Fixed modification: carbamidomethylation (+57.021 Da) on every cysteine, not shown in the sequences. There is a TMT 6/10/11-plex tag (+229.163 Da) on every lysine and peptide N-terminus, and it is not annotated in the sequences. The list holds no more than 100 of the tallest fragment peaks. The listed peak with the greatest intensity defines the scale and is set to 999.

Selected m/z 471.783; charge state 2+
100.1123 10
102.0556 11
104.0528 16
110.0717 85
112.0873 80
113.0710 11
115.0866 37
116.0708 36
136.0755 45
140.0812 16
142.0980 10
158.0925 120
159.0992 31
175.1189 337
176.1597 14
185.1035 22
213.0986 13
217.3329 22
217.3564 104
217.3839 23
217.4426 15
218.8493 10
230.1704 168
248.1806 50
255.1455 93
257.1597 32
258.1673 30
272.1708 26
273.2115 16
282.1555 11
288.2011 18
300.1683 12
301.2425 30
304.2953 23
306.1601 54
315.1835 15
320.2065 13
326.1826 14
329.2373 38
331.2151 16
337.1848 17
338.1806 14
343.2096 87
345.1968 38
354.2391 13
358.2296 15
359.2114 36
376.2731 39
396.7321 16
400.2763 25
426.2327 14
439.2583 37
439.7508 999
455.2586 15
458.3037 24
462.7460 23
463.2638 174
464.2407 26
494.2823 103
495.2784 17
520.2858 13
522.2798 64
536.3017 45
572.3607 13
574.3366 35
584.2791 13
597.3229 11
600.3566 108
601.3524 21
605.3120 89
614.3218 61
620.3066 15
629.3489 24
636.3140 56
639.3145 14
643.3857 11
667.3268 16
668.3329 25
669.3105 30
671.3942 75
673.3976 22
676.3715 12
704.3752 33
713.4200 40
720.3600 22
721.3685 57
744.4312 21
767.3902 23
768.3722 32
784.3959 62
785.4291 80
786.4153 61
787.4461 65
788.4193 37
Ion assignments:
102.0556,imm(E)
112.0873,imm(R-NH3)
158.0925,y1-NH3
175.1189,y1
230.1704,intact tag
255.1455,y2-NH3
272.1708,y2
301.2425,a1
326.1826,y3-NH3
329.2373,b1
343.2096,y3
400.2763,b2
463.2638,p-NH3++
572.3607,a4
600.3566,b4
614.3218,y6
671.3942,b5
Top hit: VAAEAPR [fairly high, 95%]
Elemental formula: C38[13C]4H72N11[15N]O12
Matched intensity: 31%
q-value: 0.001
Source protein: DENN domain-containing protein 11 (Dennd11, Q0PGW2)
Protein positions: 42-48
Taxon: Rattus norvegicus
Observed mass: 941.551 Da

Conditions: Sample organism: Rattus norvegicus. Experimental condition: material: adenohypophysis; multiplexed conditions: negative control and GnRH (gonadorelin) treated. Cleavage enzyme: trypsin. Mass spectrometer Q Exactive HF, fragmentation HCD.